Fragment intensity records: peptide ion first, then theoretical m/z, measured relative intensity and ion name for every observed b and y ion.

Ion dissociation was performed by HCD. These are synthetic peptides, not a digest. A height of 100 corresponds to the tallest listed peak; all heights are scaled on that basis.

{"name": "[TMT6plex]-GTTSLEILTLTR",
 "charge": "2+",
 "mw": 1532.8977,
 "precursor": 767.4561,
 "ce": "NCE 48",
 "mz_array": [175.1190, 276.1666, 287.1917, 388.2393, 389.2507, 489.2870, 490.2984, 576.3190, 603.3824, 689.4031, 716.4665, 818.4457, 845.5091, 931.5298, 1044.6139, 1045.6252],
 "intensity_array": [67, 10, 20, 13, 9, 15, 5, 55, 4, 42, 12, 100, 4, 16, 2, 4],
 "ion": ["y1", "y2", "b1", "b2", "y3", "b3", "y4", "b4", "y5", "b5", "y6", "b6", "y7", "b7", "b8", "y9"]}

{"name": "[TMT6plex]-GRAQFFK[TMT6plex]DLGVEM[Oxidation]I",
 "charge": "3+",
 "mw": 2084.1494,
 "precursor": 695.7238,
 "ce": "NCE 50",
 "mz_array": [132.1019, 222.1500, 287.1917, 321.6979, 443.2928, 514.3299, 642.3885, 647.3953, 704.9087, 761.4507, 789.9615, 936.5253],
 "intensity_array": [70, 49, 38, 23, 57, 83, 28, 32, 100, 68, 32, 60],
 "ion": ["y1", "b2++", "b1", "b4++", "b2", "b3", "b4", "b7++", "b8++", "b9++", "b10++", "b6"]}

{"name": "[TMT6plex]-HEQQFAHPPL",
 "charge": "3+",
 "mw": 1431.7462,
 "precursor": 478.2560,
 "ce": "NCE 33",
 "mz_array": [184.1182, 229.1547, 248.6395, 312.6688, 326.2074, 367.2291, 376.6981, 450.2323, 463.2664, 485.7508, 496.2717, 534.3035, 554.2803, 624.3303, 681.3719, 752.3889, 809.4304, 899.4573, 970.4944],
 "intensity_array": [3, 59, 5, 19, 100, 24, 29, 15, 3, 8, 18, 3, 11, 11, 5, 6, 2, 7, 20],
 "ion": ["b1++", "y2", "b2++", "b3++", "y3", "b1", "b4++", "b5++", "y4", "b6++", "b2", "y5", "b7++", "b3", "y6", "b4", "y7", "b5", "b6"]}

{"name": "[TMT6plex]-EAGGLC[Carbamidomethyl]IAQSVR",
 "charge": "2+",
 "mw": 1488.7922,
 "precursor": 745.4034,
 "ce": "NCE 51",
 "mz_array": [175.1190, 274.1874, 359.2128, 361.2194, 430.2499, 487.2714, 489.2780, 544.2928, 560.3151, 657.3769, 673.3992, 817.4075, 930.4916, 1131.5939],
 "intensity_array": [50, 8, 47, 5, 18, 25, 2, 100, 4, 41, 2, 20, 2, 1],
 "ion": ["y1", "y2", "b1", "y3", "b2", "b3", "y4", "b4", "y5", "b5", "y6", "b6", "b7", "y11"]}

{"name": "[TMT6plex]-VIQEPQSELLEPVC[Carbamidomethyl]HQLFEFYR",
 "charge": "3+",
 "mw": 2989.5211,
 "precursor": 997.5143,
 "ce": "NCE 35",
 "mz_array": [175.1190, 329.2386, 338.1823, 442.3227, 485.2507, 570.2853, 570.3813, 614.2933, 650.3006, 699.4238, 699.8348, 748.3612, 761.3617, 796.4766, 874.4457, 924.5352, 1002.5043, 1011.5672, 1059.0486, 1139.5632, 1140.6099, 1253.6938, 1299.5939, 1366.7780, 1398.6624, 1408.7119, 1495.7151, 1624.7577, 1737.8418, 1850.9258],
 "intensity_array": [8, 14, 3, 15, 10, 3, 22, 6, 6, 100, 3, 15, 11, 3, 16, 19, 19, 7, 3, 18, 40, 19, 21, 10, 8, 2, 71, 16, 6, 2],
 "ion": ["y1", "b1", "y2", "b2", "y3", "y8++", "b3", "y4", "y9++", "b4", "y10++", "y11++", "y5", "b5", "y6", "b6", "y7", "b7", "b16++", "y8", "b8", "b9", "y9", "b10", "y10", "b21++", "y11", "y12", "y13", "y14"]}

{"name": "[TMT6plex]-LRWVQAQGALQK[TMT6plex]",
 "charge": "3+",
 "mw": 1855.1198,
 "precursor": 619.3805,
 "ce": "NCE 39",
 "mz_array": [250.1813, 252.6708, 309.2128, 343.2210, 376.2757, 392.7552, 456.7845, 492.3030, 499.3554, 504.3343, 556.3323, 584.8431, 617.4184, 620.3616, 676.9036, 685.4347, 688.4555, 740.9329, 745.4769, 757.4437, 784.5031, 873.5355, 912.5617, 944.5726, 983.5988, 1072.6312, 1111.6573, 1168.6788, 1171.6996, 1239.7159, 1352.8000, 1357.7789, 1480.8586],
 "intensity_array": [22, 4, 5, 5, 100, 11, 56, 21, 10, 90, 56, 85, 59, 65, 16, 8, 18, 9, 52, 4, 9, 10, 12, 11, 10, 2, 5, 5, 1, 8, 4, 2, 2],
 "ion": ["b2++", "y2++", "y3++", "b3++", "y1", "b4++", "b5++", "b6++", "b2", "y2", "b7++", "b8++", "y3", "b9++", "b10++", "b3", "y4", "b11++", "y5", "y11++", "b4", "y6", "b5", "y7", "b6", "y8", "b7", "b8", "y9", "b9", "b10", "y10", "b11"]}

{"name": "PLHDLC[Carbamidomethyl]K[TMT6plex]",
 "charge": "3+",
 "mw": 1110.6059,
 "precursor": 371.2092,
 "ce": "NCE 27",
 "mz_array": [174.6051, 232.1186, 268.6568, 288.6606, 325.1989, 348.2030, 368.6760, 376.2757, 451.2418, 463.2299, 507.7838, 536.3064, 576.3140, 649.3904, 764.4174],
 "intensity_array": [3, 37, 15, 8, 2, 10, 3, 100, 16, 76, 16, 97, 14, 9, 12],
 "ion": ["b3++", "b4++", "y2++", "b5++", "y3++", "b3", "b6++", "y1", "y5++", "b4", "y6++", "y2", "b5", "y3", "y4"]}

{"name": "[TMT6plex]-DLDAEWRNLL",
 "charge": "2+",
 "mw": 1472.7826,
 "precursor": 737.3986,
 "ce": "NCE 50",
 "mz_array": [132.1019, 245.1860, 345.1971, 458.2812, 515.3300, 558.2878, 573.3082, 644.3453, 701.4093, 773.3879, 830.4519, 901.4890, 959.4672, 1016.5160, 1129.6000],
 "intensity_array": [2, 2, 56, 14, 2, 2, 100, 30, 12, 30, 2, 7, 3, 3, 2],
 "ion": ["y1", "y2", "b1", "b2", "y4", "b7++", "b3", "b4", "y5", "b5", "y6", "y7", "b6", "y8", "y9"]}

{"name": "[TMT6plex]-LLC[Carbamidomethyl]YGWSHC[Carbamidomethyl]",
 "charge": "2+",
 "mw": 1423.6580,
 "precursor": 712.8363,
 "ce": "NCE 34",
 "mz_array": [179.0485, 316.1074, 343.2543, 403.1394, 456.3383, 589.2188, 616.3690, 623.8157, 646.2402, 779.4323, 809.3035, 836.4538, 969.3342, 1022.5331, 1109.5651],
 "intensity_array": [23, 80, 32, 37, 31, 5, 44, 9, 9, 29, 6, 100, 4, 64, 90],
 "ion": ["y1", "y2", "b1", "y3", "b2", "y4", "b3", "b8++", "y5", "b4", "y6", "b5", "y7", "b6", "b7"]}

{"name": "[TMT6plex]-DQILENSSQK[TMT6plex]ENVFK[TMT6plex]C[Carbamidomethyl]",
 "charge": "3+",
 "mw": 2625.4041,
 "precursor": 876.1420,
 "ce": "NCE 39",
 "mz_array": [179.0485, 345.1971, 473.2557, 536.3064, 586.3398, 683.3748, 691.8970, 699.4238, 755.9263, 782.4432, 799.4423, 801.4486, 828.4664, 842.9583, 865.9699, 896.4861, 899.9797, 922.9913, 942.5094, 964.5010, 972.5256, 1021.0431, 1025.5287, 1029.5414, 1046.0598, 1116.5735, 1244.6320],
 "intensity_array": [2, 98, 100, 25, 55, 31, 5, 29, 3, 8, 3, 6, 27, 4, 8, 14, 5, 15, 13, 2, 6, 5, 8, 6, 3, 5, 4],
 "ion": ["y1", "b1", "b2", "y2", "b3", "y3", "y7++", "b4", "y8++", "y4", "y9++", "b10++", "b5", "y10++", "b11++", "y5", "y11++", "b12++", "b6", "y12++", "b13++", "y13++", "y6", "b7", "b14++", "b8", "b9"]}

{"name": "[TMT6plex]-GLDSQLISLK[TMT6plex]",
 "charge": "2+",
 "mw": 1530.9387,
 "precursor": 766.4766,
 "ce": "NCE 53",
 "mz_array": [287.1917, 376.2757, 400.2757, 489.3598, 515.3027, 576.3918, 602.3347, 689.4759, 730.3933, 843.4774, 956.5614],
 "intensity_array": [77, 28, 25, 7, 100, 10, 26, 2, 35, 7, 1],
 "ion": ["b1", "y1", "b2", "y2", "b3", "y3", "b4", "y4", "b5", "b6", "b7"]}